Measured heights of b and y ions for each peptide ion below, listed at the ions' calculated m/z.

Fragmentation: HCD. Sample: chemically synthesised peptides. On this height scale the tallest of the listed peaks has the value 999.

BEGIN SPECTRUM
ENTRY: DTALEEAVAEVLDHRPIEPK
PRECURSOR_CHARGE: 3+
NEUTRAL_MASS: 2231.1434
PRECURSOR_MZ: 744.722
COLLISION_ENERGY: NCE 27
|mass|Height|ion|
|-----|-----|-----|
|147.11|10|y1|
|217.08|132|b2|
|244.17|71|y2|
|288.12|278|b3|
|373.21|41|y3|
|401.20|154|b4|
|438.76|31|y7 2+|
|496.27|27|y8 2+|
|530.25|55|b5|
|552.81|14|y9 2+|
|583.34|25|y5|
|602.35|18|y10 2+|
|659.29|34|b6|
|666.87|87|y11 2+|
|702.39|219|y12 2+|
|730.33|42|b7|
|751.92|221|y13 2+|
|787.44|321|y14 2+|
|851.96|561|y15 2+|
|876.51|90|y7|
|916.48|999|y16 2+|
|973.02|484|y17 2+|
|991.53|101|y8|
|995.00|43|b18 2+|
|1008.54|357|y18 2+|
|1104.62|37|y9|
END SPECTRUM

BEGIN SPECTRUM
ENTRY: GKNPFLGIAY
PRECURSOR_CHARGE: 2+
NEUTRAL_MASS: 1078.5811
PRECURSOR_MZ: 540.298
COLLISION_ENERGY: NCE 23
|mass|Height|ion|
|-----|-----|-----|
|182.08|612|y1|
|186.12|147|b2|
|253.12|999|y2|
|300.17|70|b3|
|357.70|19|b7 2+|
|366.20|24|y3|
|397.22|10|b4|
|414.24|106|b8 2+|
|423.22|147|y4|
|449.76|246|b9 2+|
|536.31|90|y5|
|544.29|77|b5|
|657.37|344|b6|
|714.39|115|b7|
|780.43|119|y7|
|827.48|787|b8|
|894.47|70|y8|
|898.51|509|b9|
END SPECTRUM

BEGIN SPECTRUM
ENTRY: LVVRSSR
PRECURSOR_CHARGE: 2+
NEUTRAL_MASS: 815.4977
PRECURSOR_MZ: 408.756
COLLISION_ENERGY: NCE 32
|mass|Height|ion|
|-----|-----|-----|
|175.12|999|y1|
|213.16|676|b2|
|262.15|94|y2|
|302.68|184|y5 2+|
|349.18|375|y3|
|352.21|217|y6 2+|
|468.33|61|b4|
|604.35|166|y5|
|642.39|227|b6|
END SPECTRUM

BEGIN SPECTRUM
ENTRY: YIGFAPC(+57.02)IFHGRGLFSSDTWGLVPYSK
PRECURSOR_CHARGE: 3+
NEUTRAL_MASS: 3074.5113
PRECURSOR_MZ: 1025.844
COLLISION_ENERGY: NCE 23
|mass|Height|ion|
|-----|-----|-----|
|147.11|26|y1|
|234.14|57|y2|
|277.15|222|b2|
|334.18|153|b3|
|397.21|23|y3|
|481.24|79|b4|
|494.26|645|y4|
|552.28|195|b5|
|593.33|58|y5|
|763.43|58|y7|
|795.41|65|b14 2+|
|868.94|33|b15 2+|
|906.97|22|y16 2+|
|912.46|49|b16 2+|
|922.45|36|b8|
|935.48|117|y17 2+|
|949.51|27|y8|
|955.97|21|b17 2+|
|1004.01|115|y18 2+|
|1013.49|68|b18 2+|
|1050.56|82|y9|
|1064.01|30|b19 2+|
|1069.52|25|b9|
|1077.54|115|y19 2+|
|1134.08|46|y20 2+|
|1157.05|24|b20 2+|
|1185.56|33|b21 2+|
|1206.58|44|b10|
|1214.10|27|y21 2+|
|1242.10|98|b22 2+|
|1252.62|33|y11|
|1262.63|999|y22 2+|
|1291.64|269|b23 2+|
|1298.14|309|y23 2+|
|1339.65|35|y12|
|1371.68|36|y24 2+|
|1400.19|414|y25 2+|
|1421.69|27|b25 2+|
END SPECTRUM

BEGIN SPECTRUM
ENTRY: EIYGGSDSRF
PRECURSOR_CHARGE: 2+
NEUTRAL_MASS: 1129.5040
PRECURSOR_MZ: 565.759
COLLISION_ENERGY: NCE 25
|mass|Height|ion|
|-----|-----|-----|
|166.09|176|y1|
|243.13|305|b2|
|406.20|57|b3|
|409.22|155|y3|
|444.70|705|y8 2+|
|524.25|101|y4|
|611.28|116|y5|
|668.30|306|y6|
|725.32|965|y7|
|888.38|999|y8|
END SPECTRUM

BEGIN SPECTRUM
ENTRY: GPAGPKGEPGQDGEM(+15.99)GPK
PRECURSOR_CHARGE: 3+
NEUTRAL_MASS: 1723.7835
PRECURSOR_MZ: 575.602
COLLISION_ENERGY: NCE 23
|mass|Height|ion|
|-----|-----|-----|
|147.11|6|y1|
|155.08|167|b2|
|226.12|142|b3|
|244.17|26|y2|
|283.14|196|b4|
|301.19|51|y3|
|317.65|25|y6 2+|
|347.68|41|b8 2+|
|375.16|146|y7 2+|
|396.21|147|b9 2+|
|424.72|234|b10 2+|
|439.19|241|y8 2+|
|448.22|59|y4|
|488.75|999|b11 2+|
|508.29|19|b6|
|516.23|818|y10 2+|
|546.26|436|b12 2+|
|565.31|7|b7|
|574.77|56|b13 2+|
|577.27|53|y5|
|609.26|10|y12 2+|
|634.29|357|y6|
|639.29|49|b14 2+|
|694.35|634|b8|
|712.81|45|b15 2+|
|721.83|166|y14 2+|
|741.32|43|b16 2+|
|749.31|926|y7|
|750.34|459|y15 2+|
|785.86|303|y16 2+|
|848.43|205|b10|
|877.37|89|y8|
|934.39|55|y9|
|976.48|48|b11|
|1031.45|16|y10|
END SPECTRUM

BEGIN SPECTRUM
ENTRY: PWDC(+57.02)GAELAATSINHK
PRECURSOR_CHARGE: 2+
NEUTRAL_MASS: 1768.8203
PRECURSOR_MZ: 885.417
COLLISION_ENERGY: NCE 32
|mass|Height|ion|
|-----|-----|-----|
|147.11|130|y1|
|284.14|641|b2|
|284.17|310|y2|
|398.21|360|y3|
|399.17|999|b3|
|598.33|122|y5|
|699.38|155|y6|
|770.42|495|y7|
|816.30|368|b7|
|836.89|149|y15 2+|
|841.45|503|y8|
|954.54|153|y9|
|1083.58|497|y10|
|1211.64|398|y12|
|1371.67|412|y13|
|1486.66|706|b14|
|1486.70|706|y14|
END SPECTRUM